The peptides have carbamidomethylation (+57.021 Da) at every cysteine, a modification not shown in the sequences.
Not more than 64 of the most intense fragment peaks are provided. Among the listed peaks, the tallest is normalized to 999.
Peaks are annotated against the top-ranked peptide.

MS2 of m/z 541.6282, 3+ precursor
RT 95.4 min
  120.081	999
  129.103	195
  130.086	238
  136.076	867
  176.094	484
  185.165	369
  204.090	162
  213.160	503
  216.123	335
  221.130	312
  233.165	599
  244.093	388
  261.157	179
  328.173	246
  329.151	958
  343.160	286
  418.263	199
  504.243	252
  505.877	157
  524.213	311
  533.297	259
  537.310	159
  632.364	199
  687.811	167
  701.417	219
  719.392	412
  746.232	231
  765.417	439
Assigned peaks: y4 418.263 | y5 +D 533.297 | y6 +V 632.364 | y7 +S 719.392 | b2 +FI 261.157 | b4 +NE 504.243 | y1-H2O 129.103 | y1-NH3 130.086 | a2 233.165 | int NEV 343.160 | F immonium 120.081
Ranked matches:
* FINEVLSTSVDTLGK, 90%
Mods: none
Calculated monoisotopic mass: 1621.8563 Da
Intensity explained: 38%
Bond coverage: 6 of 14
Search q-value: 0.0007
Order not fixed by the main ion series: F1-I2, N3-E4, V5-T8, T12-K15

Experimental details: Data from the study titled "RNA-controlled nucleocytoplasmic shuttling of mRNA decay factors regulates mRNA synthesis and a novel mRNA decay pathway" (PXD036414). The sample comes from Saccharomyces cerevisiae. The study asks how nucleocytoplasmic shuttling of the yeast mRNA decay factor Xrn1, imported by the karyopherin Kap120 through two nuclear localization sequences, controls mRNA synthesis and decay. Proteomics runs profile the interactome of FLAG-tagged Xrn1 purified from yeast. Sample details: treatment: anti-FLAG pull-down (bait Xrn1-FLAG); extract: SDS-PAGE in-gel tryptic digest. The protease here was trypsin. Setup: Q Exactive, HCD.